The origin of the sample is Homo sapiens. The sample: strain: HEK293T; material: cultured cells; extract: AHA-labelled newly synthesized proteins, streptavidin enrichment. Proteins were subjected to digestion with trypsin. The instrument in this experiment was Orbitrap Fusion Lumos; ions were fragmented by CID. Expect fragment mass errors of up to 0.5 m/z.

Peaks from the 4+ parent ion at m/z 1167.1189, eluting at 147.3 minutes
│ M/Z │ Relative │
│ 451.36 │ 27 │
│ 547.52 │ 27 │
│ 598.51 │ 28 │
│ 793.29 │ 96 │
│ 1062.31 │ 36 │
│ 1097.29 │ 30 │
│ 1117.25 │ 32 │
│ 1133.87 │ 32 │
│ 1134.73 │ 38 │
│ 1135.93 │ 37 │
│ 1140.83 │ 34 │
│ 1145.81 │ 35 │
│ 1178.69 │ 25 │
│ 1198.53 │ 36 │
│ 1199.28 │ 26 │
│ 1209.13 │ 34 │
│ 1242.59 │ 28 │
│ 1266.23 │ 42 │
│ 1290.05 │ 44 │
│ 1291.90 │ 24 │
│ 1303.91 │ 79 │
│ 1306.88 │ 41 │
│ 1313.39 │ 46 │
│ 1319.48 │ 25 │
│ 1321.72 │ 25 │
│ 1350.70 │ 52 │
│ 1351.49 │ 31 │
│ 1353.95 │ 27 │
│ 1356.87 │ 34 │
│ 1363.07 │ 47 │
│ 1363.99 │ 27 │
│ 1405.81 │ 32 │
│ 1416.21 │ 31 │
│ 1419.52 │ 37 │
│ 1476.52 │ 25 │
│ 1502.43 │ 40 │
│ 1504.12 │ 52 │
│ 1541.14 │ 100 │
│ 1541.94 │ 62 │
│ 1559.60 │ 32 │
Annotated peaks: 451.36 -> y1 +K(+304.21); 598.51 -> y2 +F; 1178.69 -> y8; 1306.88 -> y21(2+); 1559.60 -> y25(2+); 1291.90 -> y33(3+); 547.52 -> b9(2+); 1198.53 -> b21(2+); 1419.52 -> b25(2+); 1476.52 -> b26(2+) +N(+0.98); 1541.14 -> b27(2+) +E; 1209.13 -> b32(3+); 1242.59 -> b33(3+) +T; 1319.48 -> b36(3+) +AAS; 1356.87 -> b37(3+) +L; 1405.81 -> b38(3+) +F; 793.29 -> b6 or y12(2+); 1353.95 -> y35(3+) or b24-18(2+); 1363.07 -> b24(2+) or y22(2+)
ID: (+304.21)-SGSAADTQAVADAVTYQLGFHSIELN(+0.98)EPPLVHTAASLFK(+304.21)
Match probability: 0.25
Other possibilities: (+304.21)-SGSAADTQAVADAVTYQLGFHSIELNEPPLVHTAASLFK(+304.21) with an M+1 precursor [0.20]; (+304.21)-SGSAADTQAVADAVTYQ(+0.98)LGFHSIELNEPPLVHTAASLFK(+304.21) [0.15]; (+304.21)-SGSAADTQ(+0.98)AVADAVTYQLGFHSIELNEPPLVHTAASLFK(+304.21) [0.10]; none of these [0.30]
Neutral mass: 4664.446 Da